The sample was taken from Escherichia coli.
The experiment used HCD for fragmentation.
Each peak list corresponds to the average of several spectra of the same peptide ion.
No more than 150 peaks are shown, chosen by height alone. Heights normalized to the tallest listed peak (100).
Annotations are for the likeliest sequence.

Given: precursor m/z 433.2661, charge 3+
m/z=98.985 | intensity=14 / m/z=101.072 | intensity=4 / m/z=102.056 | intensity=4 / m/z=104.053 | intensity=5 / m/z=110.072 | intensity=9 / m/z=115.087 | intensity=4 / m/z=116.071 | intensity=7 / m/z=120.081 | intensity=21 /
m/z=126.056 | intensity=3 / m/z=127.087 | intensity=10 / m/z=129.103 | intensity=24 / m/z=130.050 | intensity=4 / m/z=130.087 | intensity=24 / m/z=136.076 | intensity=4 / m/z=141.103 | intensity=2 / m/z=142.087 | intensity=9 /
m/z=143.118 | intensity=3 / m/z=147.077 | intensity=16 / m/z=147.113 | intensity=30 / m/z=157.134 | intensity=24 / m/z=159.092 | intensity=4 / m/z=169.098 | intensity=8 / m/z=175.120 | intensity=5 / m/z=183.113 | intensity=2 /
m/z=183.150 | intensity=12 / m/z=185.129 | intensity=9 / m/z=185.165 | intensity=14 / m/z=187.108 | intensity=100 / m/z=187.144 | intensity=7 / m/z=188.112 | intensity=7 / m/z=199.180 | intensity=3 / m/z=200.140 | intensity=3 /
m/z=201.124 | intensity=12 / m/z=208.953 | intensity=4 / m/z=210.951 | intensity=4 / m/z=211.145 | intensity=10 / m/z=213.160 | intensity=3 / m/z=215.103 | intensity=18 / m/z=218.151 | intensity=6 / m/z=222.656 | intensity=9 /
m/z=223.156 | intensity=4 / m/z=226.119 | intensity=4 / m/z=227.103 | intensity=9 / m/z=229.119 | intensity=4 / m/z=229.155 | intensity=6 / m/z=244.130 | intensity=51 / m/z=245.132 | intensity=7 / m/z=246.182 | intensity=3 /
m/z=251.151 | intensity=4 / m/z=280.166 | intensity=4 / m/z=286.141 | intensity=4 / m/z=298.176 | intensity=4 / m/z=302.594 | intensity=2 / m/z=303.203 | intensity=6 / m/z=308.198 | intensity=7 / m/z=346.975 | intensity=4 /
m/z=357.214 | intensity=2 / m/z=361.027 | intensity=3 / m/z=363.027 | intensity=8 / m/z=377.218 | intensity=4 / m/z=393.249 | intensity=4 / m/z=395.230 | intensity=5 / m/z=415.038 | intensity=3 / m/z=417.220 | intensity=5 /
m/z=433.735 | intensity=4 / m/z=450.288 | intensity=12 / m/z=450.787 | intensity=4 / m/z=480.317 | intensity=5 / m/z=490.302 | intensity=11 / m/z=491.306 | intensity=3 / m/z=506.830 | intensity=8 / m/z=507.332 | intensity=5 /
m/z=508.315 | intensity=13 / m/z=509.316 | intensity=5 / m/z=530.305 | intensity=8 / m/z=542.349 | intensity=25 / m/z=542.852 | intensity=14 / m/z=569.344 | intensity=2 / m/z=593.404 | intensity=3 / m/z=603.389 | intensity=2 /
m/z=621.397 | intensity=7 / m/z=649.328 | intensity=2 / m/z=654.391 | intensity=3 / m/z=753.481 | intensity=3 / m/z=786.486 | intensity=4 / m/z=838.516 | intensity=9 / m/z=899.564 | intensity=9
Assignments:
187.108	a2+
147.113	y1+
542.349	y10++
129.103	y1-H2O+
130.087	y1-NH3+
215.103	b2+
542.852	y10++ isotope
450.288	y8++
899.564	y8+
506.830	y9++
188.112	a2+ isotope
303.203	y3+
229.155	y2-NH3+
507.332	y9++ isotope
450.787	y8++ isotope
786.486	y7+
286.141	b3+
246.182	y2+
Candidate sequences:
  DVAIIDRVIGVK (0.99)
Modified residues: none | Formula: C58H104N16O17 | Calculated monoisotopic mass: 1296.7765 Da | Backbone bonds with an ion: 7 of 11 | Order taken from the database: D1-V2, D6-I9